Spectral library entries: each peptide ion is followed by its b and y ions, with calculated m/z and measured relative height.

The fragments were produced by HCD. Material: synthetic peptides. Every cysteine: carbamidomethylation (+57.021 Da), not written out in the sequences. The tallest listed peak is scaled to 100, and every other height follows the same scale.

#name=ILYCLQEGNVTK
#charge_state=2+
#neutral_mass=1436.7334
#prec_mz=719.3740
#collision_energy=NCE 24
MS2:
147.113,9 y(1)+
227.175,76 b(2)+
248.160,21 y(2)+
347.229,5 y(3)+
390.239,17 b(3)+
461.272,5 y(4)+
518.293,25 y(5)+
524.758,12 y(9)++
550.269,14 b(4)+
606.290,100 y(10)++
647.336,31 y(6)+
662.832,17 y(11)++
663.353,21 b(5)+
775.394,44 y(7)+
791.412,6 b(6)+
888.479,54 y(8)+
920.455,5 b(7)+
977.476,1 b(8)+
1048.509,67 y(9)+
1091.519,3 b(9)+
1190.587,6 b(10)+
1211.573,80 y(10)+
1291.635,1 b(11)+
1324.657,5 y(11)+

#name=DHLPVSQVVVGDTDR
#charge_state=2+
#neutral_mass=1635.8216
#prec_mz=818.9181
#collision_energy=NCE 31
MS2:
175.119,6 y(1)+
253.093,78 b(2)+
366.177,51 b(3)+
391.194,8 y(3)+
463.230,1 b(4)+
494.757,1 y(9)++
506.221,1 y(4)+
562.298,2 b(5)+
563.242,5 y(5)+
636.333,4 y(12)++
649.330,1 b(6)+
662.310,4 y(6)+
692.875,3 y(13)++
761.379,6 y(7)+
777.389,1 b(7)+
860.447,5 y(8)+
876.457,2 b(8)+
975.526,1 b(9)+
988.506,8 y(9)+
1074.594,1 b(10)+
1075.538,11 y(10)+
1174.606,4 y(11)+
1246.643,1 b(12)+
1271.659,100 y(12)+
1384.743,9 y(13)+

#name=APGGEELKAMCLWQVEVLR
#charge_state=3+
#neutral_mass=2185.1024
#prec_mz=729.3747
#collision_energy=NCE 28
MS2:
169.097,20 b(2)+
175.119,13 y(1)+
226.119,6 b(3)+
283.140,5 b(4)+
288.203,8 y(2)+
308.195,2 y(5)++
372.224,4 y(6)++
387.271,14 y(3)+
412.183,9 b(5)+
427.224,2 b(9)++
465.264,13 y(7)++
516.314,48 y(4)+
521.806,2 y(8)++
541.225,6 b(6)+
572.760,8 b(11)++
601.821,4 y(9)++
615.382,74 y(5)+
629.302,15 b(12)++
654.309,15 b(7)+
667.341,2 y(10)++
722.342,18 b(13)++
743.441,100 y(6)+
766.907,11 y(12)++
782.404,10 b(8)+
786.371,22 b(14)++
823.449,11 y(13)++
835.905,5 b(15)++
853.441,7 b(9)+
887.971,12 y(14)++
900.426,5 b(16)++
929.520,70 y(7)+
952.492,9 y(15)++
981.003,15 y(16)++
984.482,6 b(10)+
1009.514,93 y(17)++
1042.604,19 y(8)+
1058.040,10 y(18)++
1144.513,4 b(11)+
1202.635,11 y(9)+
1257.597,11 b(12)+
1333.676,5 y(10)+
1404.713,5 y(11)+
1443.676,1 b(13)+

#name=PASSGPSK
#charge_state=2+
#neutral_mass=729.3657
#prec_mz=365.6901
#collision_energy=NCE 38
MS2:
147.113,53 y(1)+
169.097,56 b(2)+
234.145,46 y(2)+
331.198,94 y(3)+
388.219,76 y(4)+
400.183,17 b(5)+
475.251,59 y(5)+
562.283,95 y(6)+
633.320,100 y(7)+

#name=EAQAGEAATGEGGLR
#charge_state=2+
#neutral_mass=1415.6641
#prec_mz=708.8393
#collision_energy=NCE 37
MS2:
175.119,16 y(1)+
201.087,14 b(2)+
288.203,2 y(2)+
329.146,38 b(3)+
345.182,1 y(7)++
345.224,3 y(3)+
400.183,8 b(4)+
402.246,36 y(4)+
457.204,3 b(5)+
531.289,6 y(5)+
586.247,2 b(6)+
588.310,35 y(6)+
608.799,1 y(13)++
657.284,1 b(7)+
689.358,51 y(7)+
760.395,62 y(8)+
831.432,84 y(9)+
960.474,26 y(10)+
1017.496,100 y(11)+
1088.533,68 y(12)+
1216.592,4 y(13)+